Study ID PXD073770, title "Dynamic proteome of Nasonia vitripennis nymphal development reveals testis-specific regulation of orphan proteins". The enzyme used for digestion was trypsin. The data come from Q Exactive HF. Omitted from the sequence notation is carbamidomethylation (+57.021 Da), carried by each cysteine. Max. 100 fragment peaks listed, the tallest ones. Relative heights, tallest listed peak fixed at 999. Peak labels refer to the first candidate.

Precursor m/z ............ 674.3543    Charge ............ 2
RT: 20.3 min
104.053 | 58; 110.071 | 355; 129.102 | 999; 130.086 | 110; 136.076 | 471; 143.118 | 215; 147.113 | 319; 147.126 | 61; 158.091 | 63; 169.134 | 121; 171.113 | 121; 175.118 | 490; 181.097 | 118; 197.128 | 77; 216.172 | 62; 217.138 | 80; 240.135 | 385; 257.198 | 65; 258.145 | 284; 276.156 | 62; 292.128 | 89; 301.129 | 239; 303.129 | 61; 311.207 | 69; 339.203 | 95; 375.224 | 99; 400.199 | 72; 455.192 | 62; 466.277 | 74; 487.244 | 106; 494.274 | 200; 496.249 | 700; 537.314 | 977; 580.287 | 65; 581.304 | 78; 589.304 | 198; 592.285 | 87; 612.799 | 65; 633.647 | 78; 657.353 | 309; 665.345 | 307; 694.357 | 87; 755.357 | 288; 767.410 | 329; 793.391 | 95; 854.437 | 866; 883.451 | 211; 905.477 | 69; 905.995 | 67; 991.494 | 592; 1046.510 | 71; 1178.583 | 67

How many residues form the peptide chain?
13 residues.

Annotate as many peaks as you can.
110.071: imm. H; 143.118: a2; 158.091: y1-NH3; 171.113: b2; 175.118: y1; 240.135: b3-H2O; 258.145: b3; 339.203: b4-H2O; 455.192: internal HSTE; 466.277: a5; 487.244: y9-H2O 2+; 494.274: b5; 496.249: y9 2+; 537.314: y5; 581.304: b6; 589.304: y11 2+; 665.345: precursor-H2O 2+; 767.410: y7; 793.391: b8-H2O; 854.437: y8; 991.494: y9

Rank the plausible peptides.
#1 AVSVHSTEPPAPR (prob. 99%)